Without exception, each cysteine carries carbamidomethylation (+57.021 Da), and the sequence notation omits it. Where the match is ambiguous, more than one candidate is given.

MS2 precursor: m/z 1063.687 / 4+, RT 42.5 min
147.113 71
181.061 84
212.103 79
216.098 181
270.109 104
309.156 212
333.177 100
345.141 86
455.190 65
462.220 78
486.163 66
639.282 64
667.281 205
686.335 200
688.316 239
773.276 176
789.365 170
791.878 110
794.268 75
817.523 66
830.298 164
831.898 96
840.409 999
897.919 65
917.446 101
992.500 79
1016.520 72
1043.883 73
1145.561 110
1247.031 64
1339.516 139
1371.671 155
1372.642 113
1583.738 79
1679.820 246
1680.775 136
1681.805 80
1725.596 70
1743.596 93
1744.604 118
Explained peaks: 147.11: y1 +K, 333.18: y3 +GE, 462.22: y4 +E, 688.32: y6 +PE, 789.37: y7 +T, 917.45: y8 +K, 1016.52: y9 +V, 1145.56: y10 +E, 1371.67: y12 +PE, 686.34: y12 2+, 791.88: y14 2+ +PN, 1679.82: y15 +P, 840.41: y15 2+, 897.92: y16 2+ +D, 216.10: b2 +SQ, 345.14: b3 +E, 667.28: b6 +QGH, 1339.52: b12, 831.90: y15-NH3 2+, 455.19: b4-H2O, 1725.60: b15-H2O, 639.28: a6, 212.10: internal-PN, 270.11: internal-DGP, 309.16: internal-PPN
Peptide: SQEQGHPQTGCECEDGPDGQEMDPPNPEEVKTPEEGEK (prob. 90%)
PTMs: only the fixed ones; Formula: C170H259N49O73S3; Theoretical neutral mass: 4250.7223 Da; Explained intensity: 73%; Stretches of unproven order: S1-Q2, Q4-H6, P7-E12, C13-M22, P25-N26, P27-E28, P33-E34, G36-E37

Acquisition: The sample was taken from Homo sapiens. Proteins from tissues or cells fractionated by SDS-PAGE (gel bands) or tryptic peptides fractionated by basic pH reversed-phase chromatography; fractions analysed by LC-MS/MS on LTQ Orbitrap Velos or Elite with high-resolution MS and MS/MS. The data were collected using HCD fragmentation.